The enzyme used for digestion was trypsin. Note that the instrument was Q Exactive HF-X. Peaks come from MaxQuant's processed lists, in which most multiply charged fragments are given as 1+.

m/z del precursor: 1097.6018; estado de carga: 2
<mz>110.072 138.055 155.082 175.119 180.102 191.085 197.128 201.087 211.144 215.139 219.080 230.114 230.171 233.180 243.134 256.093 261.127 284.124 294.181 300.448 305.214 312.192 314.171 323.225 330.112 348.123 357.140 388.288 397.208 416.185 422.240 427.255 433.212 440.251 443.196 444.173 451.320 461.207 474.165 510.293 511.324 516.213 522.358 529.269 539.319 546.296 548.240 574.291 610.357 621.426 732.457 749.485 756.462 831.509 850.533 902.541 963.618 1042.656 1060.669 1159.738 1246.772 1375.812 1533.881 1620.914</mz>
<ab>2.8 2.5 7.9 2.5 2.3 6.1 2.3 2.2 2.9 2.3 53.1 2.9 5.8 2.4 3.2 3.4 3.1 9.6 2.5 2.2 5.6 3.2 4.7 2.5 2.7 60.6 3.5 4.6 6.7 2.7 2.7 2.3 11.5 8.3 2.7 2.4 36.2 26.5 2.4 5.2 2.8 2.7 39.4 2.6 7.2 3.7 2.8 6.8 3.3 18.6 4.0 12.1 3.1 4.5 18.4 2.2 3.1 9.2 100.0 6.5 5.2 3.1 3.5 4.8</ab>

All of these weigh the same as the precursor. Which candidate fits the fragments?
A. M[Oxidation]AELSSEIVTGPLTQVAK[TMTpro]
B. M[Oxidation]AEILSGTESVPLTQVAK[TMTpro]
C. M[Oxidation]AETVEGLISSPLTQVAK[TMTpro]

Pick B, M[Oxidation]AEILSGTESVPLTQVAK[TMTpro].

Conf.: almost certain
Fragment ions:
b(2)-CH4SO 155.082
a(2) 191.085
int. VP 197.128
int. AE 201.087
int. PL 211.144
int. LT 215.139
b(2) 219.080
int. TQ 230.114
int. EI 243.134
b(3)-CH4SO 284.124
int. PLT-H2O 294.181
intact tag 305.214
int. PLT 312.192
int. AEI 314.171
b(3)-H2O 330.112
b(3) 348.123
b(4)-CH4SO 397.208
int. AEIL 427.255
a(4) 433.212
int. PLTQ 440.251
b(4)-H2O 443.196
y(1) 451.320
b(4) 461.207
b(5)-CH4SO 510.293
y(2) 522.358
int. PLTQV 539.319
a(5) 546.296
b(5) 574.291
int. PLTQVA 610.357
y(3) 621.426
y(4)-NH3 732.457
y(4) 749.485
y(5) 850.533
y(6) 963.618
y(7)-H2O 1042.656
y(7) 1060.669
y(8) 1159.738
y(9) 1246.772
y(10) 1375.812
y(12) 1533.881
y(13) 1620.914